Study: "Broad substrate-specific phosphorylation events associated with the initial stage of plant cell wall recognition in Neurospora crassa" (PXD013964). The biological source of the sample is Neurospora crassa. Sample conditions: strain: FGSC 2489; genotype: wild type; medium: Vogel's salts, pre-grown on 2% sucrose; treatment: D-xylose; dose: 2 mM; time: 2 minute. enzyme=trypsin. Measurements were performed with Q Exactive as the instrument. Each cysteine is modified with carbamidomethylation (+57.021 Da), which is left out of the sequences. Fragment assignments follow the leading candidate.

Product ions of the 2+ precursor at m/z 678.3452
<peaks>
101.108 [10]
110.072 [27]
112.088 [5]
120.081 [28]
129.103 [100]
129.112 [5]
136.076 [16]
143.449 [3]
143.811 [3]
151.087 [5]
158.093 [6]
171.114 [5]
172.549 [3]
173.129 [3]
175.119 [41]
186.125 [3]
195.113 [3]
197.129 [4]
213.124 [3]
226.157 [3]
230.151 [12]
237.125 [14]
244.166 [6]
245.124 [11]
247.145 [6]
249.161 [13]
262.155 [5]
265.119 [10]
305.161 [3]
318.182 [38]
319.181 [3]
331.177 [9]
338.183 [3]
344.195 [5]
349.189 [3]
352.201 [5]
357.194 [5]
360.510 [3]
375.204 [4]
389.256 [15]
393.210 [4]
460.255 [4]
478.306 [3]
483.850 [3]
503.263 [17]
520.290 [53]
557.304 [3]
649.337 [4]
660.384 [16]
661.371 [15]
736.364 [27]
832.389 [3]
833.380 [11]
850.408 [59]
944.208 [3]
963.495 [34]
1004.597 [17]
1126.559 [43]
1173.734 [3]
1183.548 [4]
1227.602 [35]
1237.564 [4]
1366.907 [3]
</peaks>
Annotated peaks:
175.119	y1+
520.290	y4+
649.337	y5+
736.364	y6+
850.408	y7+
963.495	y8+
1126.559	y9+
1227.602	y10+
230.151	b2+
393.210	b3+
158.093	y1-NH3+
305.161	y2-NH3+
503.263	y4-NH3+
832.389	y7-H2O+
833.380	y7-NH3+
213.124	b2-NH3+
375.204	b3-H2O+
101.108	a1+
237.125	internal-TY-CO
265.119	internal-TY
112.088	immonium R-NH3
120.081	immonium F
136.076	immonium Y
Rank 1: KTYINSEPTFR
How sure: 90%
Alternative assignments: nothing close
Elemental formula: C61H94N16O19
Share of listed intensity explained: 54%
Bonds covered: 8 of 10
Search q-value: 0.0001
Protein: Transaldolase (NCU02136, Q7SE40)
Position in protein: 277-287
Species: Neurospora crassa